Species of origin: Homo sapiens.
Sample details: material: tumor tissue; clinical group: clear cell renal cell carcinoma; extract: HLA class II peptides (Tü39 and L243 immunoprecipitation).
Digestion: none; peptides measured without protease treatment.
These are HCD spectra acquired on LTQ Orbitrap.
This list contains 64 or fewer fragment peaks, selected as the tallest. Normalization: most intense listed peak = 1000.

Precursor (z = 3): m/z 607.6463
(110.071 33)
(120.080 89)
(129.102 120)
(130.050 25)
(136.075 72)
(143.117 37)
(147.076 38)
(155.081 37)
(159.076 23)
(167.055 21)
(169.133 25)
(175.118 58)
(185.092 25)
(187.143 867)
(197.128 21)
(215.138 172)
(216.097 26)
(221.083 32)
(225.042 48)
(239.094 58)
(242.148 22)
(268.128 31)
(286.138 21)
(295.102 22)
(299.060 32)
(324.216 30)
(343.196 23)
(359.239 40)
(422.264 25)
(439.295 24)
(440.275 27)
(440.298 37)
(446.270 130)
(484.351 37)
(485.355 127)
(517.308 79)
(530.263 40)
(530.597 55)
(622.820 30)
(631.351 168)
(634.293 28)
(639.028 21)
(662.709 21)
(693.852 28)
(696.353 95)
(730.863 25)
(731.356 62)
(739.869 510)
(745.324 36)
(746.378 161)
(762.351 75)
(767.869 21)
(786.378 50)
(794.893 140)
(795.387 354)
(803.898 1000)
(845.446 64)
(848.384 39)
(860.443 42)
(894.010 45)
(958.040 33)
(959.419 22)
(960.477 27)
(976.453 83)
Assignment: TLQSFRQDVDNASLAR
P(correct): 0.99
Mods: none | Elemental formula: C76H125N25O27 | Precursor error: -0.3 ppm | Bond coverage: 13 of 15 | Protein: Vimentin (VIM, P08670) | Taxon: Homo sapiens | Precursor neutral mass: 1819.917 Da
What each peak is: y14^2 (803.898), a2 (187.143), y13^2 (739.869), y14-NH3^2 (795.387), b2 (215.138), y6 (631.351), y7 (746.378), y14-H2O^2 (794.893), y4 (446.270), y12^2 (696.353), F immonium (120.080), y5 (517.308), y8 (845.446), y13-NH3^2 (731.356), y1 (175.118), y15^2 (860.443), y3 (359.239), y11^2 (622.820), y9 (960.477), int QS (216.097), y13-H2O^2 (730.863), int AS (159.076), b3 (343.196), int LQ (242.148), b2-H2O (197.128)